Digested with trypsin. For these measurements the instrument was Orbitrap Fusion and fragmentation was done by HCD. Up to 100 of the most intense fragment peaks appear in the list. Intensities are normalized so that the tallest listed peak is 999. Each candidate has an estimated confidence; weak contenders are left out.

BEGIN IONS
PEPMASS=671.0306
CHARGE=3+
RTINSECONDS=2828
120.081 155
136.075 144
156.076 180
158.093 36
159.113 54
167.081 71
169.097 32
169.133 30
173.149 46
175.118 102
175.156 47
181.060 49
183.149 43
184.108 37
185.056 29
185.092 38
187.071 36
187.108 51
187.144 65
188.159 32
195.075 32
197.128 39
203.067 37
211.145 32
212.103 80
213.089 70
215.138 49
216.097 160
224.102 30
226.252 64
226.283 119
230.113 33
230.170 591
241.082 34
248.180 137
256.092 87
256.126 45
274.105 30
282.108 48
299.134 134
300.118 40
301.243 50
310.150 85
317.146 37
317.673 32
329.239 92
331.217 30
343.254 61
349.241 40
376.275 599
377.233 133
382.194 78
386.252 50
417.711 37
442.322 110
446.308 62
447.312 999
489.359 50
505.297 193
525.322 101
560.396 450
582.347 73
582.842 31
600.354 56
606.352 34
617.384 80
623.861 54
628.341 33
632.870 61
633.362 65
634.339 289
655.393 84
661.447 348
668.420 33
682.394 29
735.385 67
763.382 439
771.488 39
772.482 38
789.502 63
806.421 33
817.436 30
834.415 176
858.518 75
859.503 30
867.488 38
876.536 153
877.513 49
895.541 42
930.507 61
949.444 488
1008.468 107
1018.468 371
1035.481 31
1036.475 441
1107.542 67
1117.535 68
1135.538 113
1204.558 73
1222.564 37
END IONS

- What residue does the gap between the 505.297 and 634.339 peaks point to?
  Between the peaks lies a gap of 129.042, matching glutamate (E), for which the residue mass is 129.043.

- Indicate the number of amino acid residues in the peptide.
  Its length is 14 residues.

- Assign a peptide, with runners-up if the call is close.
  (tmt)-FQEEADSVSQTLAK(tmt) (confidence 99%)

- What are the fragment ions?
  447.312 → y(2)
376.275 → y(1)
230.170 → intact tag
949.444 → b(6)
560.396 → y(3)
1036.475 → b(7)
763.382 → b(4)
1018.468 → b(7)-H2O
661.447 → y(4)
634.339 → b(3)
505.297 → b(2)
834.415 → b(5)
216.097 → internal SQ
120.081 → imm(F)
876.536 → y(6)
299.134 → internal SQT-H2O
377.233 → b(1)
1135.538 → b(8)
256.092 → internal ADS-H2O
212.103 → internal QT-H2O
858.518 → y(6)-H2O
1204.558 → b(9)-H2O
1117.535 → b(8)-H2O
1107.542 → a(8)
735.385 → a(4)
187.144 → internal TL-CO
789.502 → y(5)
159.113 → internal SV-CO
187.108 → internal SV
386.252 → y(5)-H2O²⁺
215.138 → internal TL
349.241 → a(1)
771.488 → y(5)-H2O
197.128 → internal TL-H2O
772.482 → y(5)-NH3
317.146 → internal SQT
203.067 → internal DS
187.071 → internal AD
230.113 → internal QT
806.421 → a(5)
169.097 → internal SV-H2O
274.105 → internal ADS
859.503 → y(6)-NH3
185.056 → internal DS-H2O